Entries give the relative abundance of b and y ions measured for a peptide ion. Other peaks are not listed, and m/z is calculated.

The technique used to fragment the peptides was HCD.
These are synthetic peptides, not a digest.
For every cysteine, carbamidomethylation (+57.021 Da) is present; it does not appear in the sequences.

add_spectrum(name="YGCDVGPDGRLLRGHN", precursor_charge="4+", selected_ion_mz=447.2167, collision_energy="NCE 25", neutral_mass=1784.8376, mz_array=[133.061,221.092,308.182,378.876,381.123,397.883,430.906,461.770,469.248,496.150,519.284,522.592,541.599,567.810,595.218,596.326,645.855,703.368], intensity_array=[0.090,0.100,0.170,0.130,0.050,0.260,0.110,0.190,0.060,0.130,0.070,0.250,0.180,0.290,0.020,1.000,0.340,0.420], annotation=["y1","b2","y8+++","y10+++","b3","y11+++","y12+++","y8++","y13+++","b4","y9++","y14+++","y15+++","y10++","b5","y5","y12++","y13++"])

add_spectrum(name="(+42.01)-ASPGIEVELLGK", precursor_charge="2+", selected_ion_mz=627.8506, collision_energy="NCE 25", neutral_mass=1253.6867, mz_array=[147.113,201.087,204.134,317.218,355.161,430.302,468.245,527.811,559.345,571.327,658.413,787.456,825.399,900.540,957.562,1054.614], intensity_array=[0.010,0.030,0.050,0.030,0.040,0.020,0.020,1.000,0.030,0.270,0.040,0.110,0.010,0.030,0.060,0.070], annotation=["y1","b2","y2","y3","b4","y4","b5","y10++","y5","y11++","y6","y7","b8","y8","y9","y10"])

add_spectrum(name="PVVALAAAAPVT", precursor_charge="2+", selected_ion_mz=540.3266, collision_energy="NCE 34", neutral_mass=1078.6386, mz_array=[120.066,197.128,219.134,296.197,316.187,367.234,387.224,480.318,551.355,622.392,693.429,764.466,861.519], intensity_array=[0.260,1.000,0.070,0.290,0.680,0.400,0.080,0.220,0.410,0.660,0.690,0.330,0.020], annotation=["y1","b2","y2","b3","y3","b4","y4","b5","b6","b7","b8","b9","b10"])

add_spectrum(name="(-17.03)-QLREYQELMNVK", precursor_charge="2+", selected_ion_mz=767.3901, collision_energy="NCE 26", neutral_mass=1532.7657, mz_array=[147.113,225.123,246.181,360.224,381.224,401.198,465.719,491.265,510.267,522.261,587.782,604.349,644.803,673.330,694.337,733.391,801.389,861.450,930.432,1024.513,1043.516,1153.556,1174.556,1288.599,1387.667], intensity_array=[0.900,0.040,0.670,0.670,0.080,0.070,0.370,0.420,0.070,0.440,0.180,0.310,0.080,0.130,0.680,0.130,0.260,0.060,0.980,0.100,1.000,0.040,0.930,0.910,0.460], annotation=["y1","b2","y2","y3","b3","b6++","b7++","y4","b4","b8++","b9++","y5","b10++","b5","b11++","y6","b6","y7","b7","y8","b8","y9","b9","b10","b11"])

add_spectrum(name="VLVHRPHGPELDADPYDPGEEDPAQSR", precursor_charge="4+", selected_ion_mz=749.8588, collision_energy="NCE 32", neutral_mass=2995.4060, mz_array=[175.119,213.160,262.151,279.653,390.210,449.287,461.247,512.935,543.247,558.299,561.812,600.760,605.388,618.354,673.326,675.867,711.386,768.900,802.369,817.426,839.500,896.521,898.958,931.412,956.471,988.433,1033.508,1085.486,1122.617,1200.513,1350.728,1536.792], intensity_array=[0.020,0.070,0.050,0.070,0.030,0.030,0.040,0.020,0.610,0.830,0.060,0.050,0.100,0.040,0.150,0.200,0.100,1.000,0.160,0.090,0.080,0.040,0.050,0.070,0.380,0.180,0.020,0.230,0.010,0.030,0.020,0.050], annotation=["y1","b2","y2","y5++","y3","b4","y4","b14+++","y10++","y5","b10++","y11++","b5","b11++","y6","b12++","b13++","b14++","y7","b15++","b7","b8","b16++","y8","b17++","y9","b19++","y10","b10","y11","b12","b14"])

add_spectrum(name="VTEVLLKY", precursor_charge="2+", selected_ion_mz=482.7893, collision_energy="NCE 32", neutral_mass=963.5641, mz_array=[182.081,201.123,268.676,310.176,330.166,423.260,429.234,536.344,542.318,635.413,764.455,783.497,865.503], intensity_array=[0.830,0.650,0.030,1.000,0.590,0.420,0.110,0.390,0.060,0.400,0.550,0.100,0.550], annotation=["y1","b2","y4++","y2","b3","y3","b4","y4","b5","y5","y6","b7","y7"])

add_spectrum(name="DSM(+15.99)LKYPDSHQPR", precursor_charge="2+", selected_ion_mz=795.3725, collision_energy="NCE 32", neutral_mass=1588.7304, mz_array=[175.119,272.172,350.102,400.230,418.704,463.186,537.289,564.283,591.281,620.825,624.321,737.859,739.348,754.344,836.401,966.424,999.464,1127.559,1190.515,1240.643], intensity_array=[0.020,0.130,0.410,0.040,0.040,0.090,0.020,0.070,0.020,0.050,0.340,0.070,0.050,0.170,1.000,0.020,0.680,0.260,0.020,0.060], annotation=["y1","y2","b3","y3","y7++","b4","y4","y9++","b5","y10++","y5","y12++","y6","b6","y7","b8","y8","y9","b10","y10"])

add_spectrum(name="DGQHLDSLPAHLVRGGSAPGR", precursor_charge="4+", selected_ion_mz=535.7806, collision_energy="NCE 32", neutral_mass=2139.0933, mz_array=[173.056,175.119,276.132,329.193,369.544,377.162,379.207,393.223,425.574,428.741,433.704,438.173,463.269,482.230,485.283,492.279,530.622,551.257,553.812,568.316,586.278,589.331,601.305,614.003,637.857,666.284,694.399,737.916,753.316,795.429,851.971,866.400,1034.490], intensity_array=[0.010,0.040,0.020,0.030,0.230,0.020,0.010,0.040,0.480,0.110,0.010,0.060,0.010,0.010,0.280,0.020,0.040,0.060,0.360,0.050,0.020,0.300,0.030,0.120,1.000,0.070,0.020,0.040,0.190,0.060,0.020,0.090,0.020], annotation=["b2","y1","b5++","y3","y11+++","b7++","y8++","y12+++","y13+++","y9++","b8++","b4","y14+++","b9++","y10++","y15+++","y16+++","b5","y11++","y17+++","b11++","y12++","y7","y18+++","y13++","b6","y14++","y15++","b7","y16++","y17++","b8","b10"])

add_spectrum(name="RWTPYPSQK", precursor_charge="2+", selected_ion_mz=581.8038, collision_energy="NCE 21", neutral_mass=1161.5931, mz_array=[147.113,275.171,444.235,444.722,459.256,704.352,719.372,888.436,1006.499,1016.495], intensity_array=[0.240,0.100,0.180,0.050,0.620,1.000,0.080,0.360,0.160,0.510], annotation=["y1","y2","b3","b7++","y4","b5","y6","b7","y8","b8"])

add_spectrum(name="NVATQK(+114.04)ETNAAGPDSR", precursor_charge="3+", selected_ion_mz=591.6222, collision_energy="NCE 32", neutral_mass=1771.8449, mz_array=[175.119,214.119,237.619,262.151,266.130,285.156,377.178,386.203,474.231,531.252,602.289,630.302,673.326,694.332,744.856,780.374,787.369,888.417,1017.460,1259.597,1387.656], intensity_array=[0.070,0.540,0.080,0.580,0.040,0.140,0.030,0.050,0.250,1.000,0.880,0.140,0.410,0.070,0.100,0.180,0.290,0.350,0.330,0.150,0.020], annotation=["y1","b2","y4++","y2","y5++","b3","y3","b4","y4","y5","y6","y11++","y7","y12++","y13++","y14++","y8","y9","y10","y11","y12"])

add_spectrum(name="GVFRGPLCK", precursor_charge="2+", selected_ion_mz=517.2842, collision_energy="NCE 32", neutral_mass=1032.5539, mz_array=[147.113,157.097,307.143,307.674,420.228,439.239,444.231,460.267,488.773,517.288,574.302,727.425,730.403,877.471,887.456], intensity_array=[0.120,0.030,0.190,0.010,0.010,0.050,0.010,0.050,0.020,1.000,0.040,0.250,0.020,0.080,0.080], annotation=["y1","b2","y2","b6++","y3","y7++","b8++","b4","y8++","b5","y5","b7","y6","y7","b8"])